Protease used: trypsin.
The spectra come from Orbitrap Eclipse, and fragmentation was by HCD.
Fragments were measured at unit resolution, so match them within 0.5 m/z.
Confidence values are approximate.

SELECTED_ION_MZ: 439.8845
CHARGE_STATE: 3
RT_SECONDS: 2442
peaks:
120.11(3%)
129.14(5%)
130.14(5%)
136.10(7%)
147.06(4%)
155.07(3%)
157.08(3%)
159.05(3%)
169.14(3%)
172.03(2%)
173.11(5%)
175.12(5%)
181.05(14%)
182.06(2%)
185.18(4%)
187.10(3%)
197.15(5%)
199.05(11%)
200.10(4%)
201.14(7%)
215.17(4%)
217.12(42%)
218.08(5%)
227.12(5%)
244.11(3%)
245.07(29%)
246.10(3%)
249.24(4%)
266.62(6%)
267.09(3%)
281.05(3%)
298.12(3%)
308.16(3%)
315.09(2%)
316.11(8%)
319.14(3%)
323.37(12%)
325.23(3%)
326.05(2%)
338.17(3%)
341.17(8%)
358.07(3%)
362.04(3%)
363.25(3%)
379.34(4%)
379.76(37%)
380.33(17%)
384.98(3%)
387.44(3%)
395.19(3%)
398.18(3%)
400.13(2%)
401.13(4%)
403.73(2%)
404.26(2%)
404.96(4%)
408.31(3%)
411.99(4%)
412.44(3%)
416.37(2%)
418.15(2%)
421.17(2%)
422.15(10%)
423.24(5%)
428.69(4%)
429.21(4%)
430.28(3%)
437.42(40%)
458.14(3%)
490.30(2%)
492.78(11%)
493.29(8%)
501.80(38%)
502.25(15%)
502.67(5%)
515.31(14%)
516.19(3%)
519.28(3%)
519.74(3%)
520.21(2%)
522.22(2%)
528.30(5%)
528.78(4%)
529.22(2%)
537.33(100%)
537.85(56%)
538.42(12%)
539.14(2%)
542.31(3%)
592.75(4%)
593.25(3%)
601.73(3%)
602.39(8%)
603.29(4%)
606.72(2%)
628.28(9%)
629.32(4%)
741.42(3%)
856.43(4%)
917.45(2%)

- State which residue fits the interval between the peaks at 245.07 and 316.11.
  The residue matching the gap of 71.04 is alanine (A), residue mass 71.04.

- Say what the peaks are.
  175.12 y1, 217.12 a2, 245.07 b2, 316.11 b3, 319.14 y3, 323.37 y6(2+), 379.76 y7(2+), 422.15 b8(2+), 437.42 y8(2+), 492.78 y9-H2O(2+), 501.80 y9(2+), 515.31 y5-NH3, 516.19 y5-NH3 isotope, 537.33 y10(2+), 628.28 y6-NH3, 629.32 y6-NH3 isotope

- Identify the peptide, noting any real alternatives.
  DEAEDLLGRGSR
Match confidence: firm, 99%

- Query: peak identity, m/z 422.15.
  The annotation at m/z 422.15 is b8(2+), which stands for the first 8 residues (DEAEDLLG), charge 2+.